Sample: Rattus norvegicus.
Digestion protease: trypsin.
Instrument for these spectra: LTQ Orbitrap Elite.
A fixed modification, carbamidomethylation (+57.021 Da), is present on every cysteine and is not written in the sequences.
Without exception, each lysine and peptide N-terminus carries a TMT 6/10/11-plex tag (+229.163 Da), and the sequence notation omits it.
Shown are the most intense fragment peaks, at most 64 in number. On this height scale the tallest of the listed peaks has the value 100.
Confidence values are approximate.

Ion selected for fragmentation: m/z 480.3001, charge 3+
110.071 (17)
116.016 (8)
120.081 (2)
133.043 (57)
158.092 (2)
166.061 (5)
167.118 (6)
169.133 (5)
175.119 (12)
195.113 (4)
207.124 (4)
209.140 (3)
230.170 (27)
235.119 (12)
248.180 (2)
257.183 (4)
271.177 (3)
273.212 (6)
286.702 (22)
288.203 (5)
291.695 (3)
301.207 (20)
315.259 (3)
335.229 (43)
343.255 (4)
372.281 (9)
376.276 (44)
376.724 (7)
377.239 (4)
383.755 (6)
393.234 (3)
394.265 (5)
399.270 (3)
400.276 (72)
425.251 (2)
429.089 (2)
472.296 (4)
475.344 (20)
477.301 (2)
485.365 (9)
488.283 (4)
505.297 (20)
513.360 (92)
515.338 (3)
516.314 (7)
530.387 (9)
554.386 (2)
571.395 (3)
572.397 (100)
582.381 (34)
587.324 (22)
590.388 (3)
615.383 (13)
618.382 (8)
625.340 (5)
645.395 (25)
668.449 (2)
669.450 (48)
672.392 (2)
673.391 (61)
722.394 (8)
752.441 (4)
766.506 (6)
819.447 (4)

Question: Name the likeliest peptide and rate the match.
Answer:
1) AVLCPPPVK: 0.99

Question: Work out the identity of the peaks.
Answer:
133.043 C(cam) immonium
167.118 int. PP-CO
195.113 int. PP
230.170 tag ion
273.212 a1
286.702 y3++
301.207 b1
335.229 y4++
372.281 a2
376.276 y1
383.755 y5++
400.276 b2
475.344 y2
485.365 a3
513.360 b3
554.386 y3-H2O
572.397 y3
645.395 a4
669.450 y4
673.391 b4
766.506 y5

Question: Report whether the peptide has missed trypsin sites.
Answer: Count: 0.

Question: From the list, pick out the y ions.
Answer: y1, y2, y3, y4 and y5.

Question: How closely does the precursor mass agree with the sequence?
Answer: The m/z should be 480.3001 in theory, so the error is +0.1 ppm.